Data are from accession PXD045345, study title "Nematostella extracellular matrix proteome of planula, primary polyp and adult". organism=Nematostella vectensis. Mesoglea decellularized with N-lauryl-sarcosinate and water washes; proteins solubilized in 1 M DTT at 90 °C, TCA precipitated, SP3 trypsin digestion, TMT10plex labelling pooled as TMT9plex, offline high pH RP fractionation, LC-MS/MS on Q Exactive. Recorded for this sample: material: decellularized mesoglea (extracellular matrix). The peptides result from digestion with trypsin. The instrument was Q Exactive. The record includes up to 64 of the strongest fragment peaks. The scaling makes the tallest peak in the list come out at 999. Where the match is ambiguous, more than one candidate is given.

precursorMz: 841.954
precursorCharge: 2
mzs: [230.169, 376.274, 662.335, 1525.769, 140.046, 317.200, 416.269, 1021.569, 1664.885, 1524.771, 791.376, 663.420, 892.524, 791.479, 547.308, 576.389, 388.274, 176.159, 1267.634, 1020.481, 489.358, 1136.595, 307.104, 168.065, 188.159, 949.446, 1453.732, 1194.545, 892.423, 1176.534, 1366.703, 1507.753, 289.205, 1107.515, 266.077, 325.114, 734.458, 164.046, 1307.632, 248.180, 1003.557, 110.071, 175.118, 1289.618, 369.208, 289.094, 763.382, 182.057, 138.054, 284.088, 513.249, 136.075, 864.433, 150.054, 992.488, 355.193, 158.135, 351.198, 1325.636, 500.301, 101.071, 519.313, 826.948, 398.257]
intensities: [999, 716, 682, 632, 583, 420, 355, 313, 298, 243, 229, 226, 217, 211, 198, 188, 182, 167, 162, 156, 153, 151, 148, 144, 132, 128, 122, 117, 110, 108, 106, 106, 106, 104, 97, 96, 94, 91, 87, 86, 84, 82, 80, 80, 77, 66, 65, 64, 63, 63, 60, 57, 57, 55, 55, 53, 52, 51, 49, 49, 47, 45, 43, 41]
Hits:
1. [+229.1629]-SVMDETGASSIK[+229.1629] (very high, 99%)
Molecular formula: C65[13C]8H125N15[15N]2O25S
Monoisotopic mass: 1681.8962 Da
Order not shown by the fragments: none
Peaks accounted for: cleaved tag = 230.17, y1+ = 376.27, b4+ = 662.34, b1+ = 317.20, b2+ = 416.27, y8+ = 1021.57, b5+ = 791.38, y4+ = 663.42, y7+ = 892.52, y6+ = 791.48, b3+ = 547.31, y3+ = 576.39, a2+ = 388.27, y10+ = 1267.63, b8+ = 1020.48, y2+ = 489.36, y9+ = 1136.60, b7+ = 949.45, b10+ = 1194.55, b6+ = 892.42, b10-H2O+ = 1176.53, y11+ = 1366.70, a1+ = 289.21, b9+ = 1107.52, y5+ = 734.46, b11+ = 1307.63, y8-H2O+ = 1003.56, b11-H2O+ = 1289.62, a5+ = 763.38, a6+ = 864.43, a8+ = 992.49, a3+ = 519.31, b2-H2O+ = 398.26